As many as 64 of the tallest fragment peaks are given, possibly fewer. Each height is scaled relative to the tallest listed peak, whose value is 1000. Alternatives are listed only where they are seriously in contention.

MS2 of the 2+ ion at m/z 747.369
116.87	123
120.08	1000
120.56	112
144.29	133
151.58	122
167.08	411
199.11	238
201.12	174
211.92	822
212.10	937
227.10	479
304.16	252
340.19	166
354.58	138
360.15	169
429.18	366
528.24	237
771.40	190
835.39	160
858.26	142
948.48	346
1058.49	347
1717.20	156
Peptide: DPFSVLIM[Oxidation]GVDER [90%]
Mods: oxidation on M8 | Elemental formula: C65H104N16O22S | Calculated mass: 1492.7232 Da | Cleavages seen: 4 of 12 | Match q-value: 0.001 | Observed mass: 1492.723 Da
Peak assignments: 304.16 y2 | 835.39 y7 | 948.48 y8 | 360.15 b3 | 771.40 y7-CH4SO | 429.18 b4-H2O | 528.24 b5-H2O | 120.08 imm. F

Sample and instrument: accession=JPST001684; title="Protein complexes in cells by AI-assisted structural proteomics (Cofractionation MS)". Sample source (organism): Bacillus subtilis subsp. subtilis str. 168. Sample details: strain: 168. Cleaved with trypsin. Spectra were acquired on Q Exactive.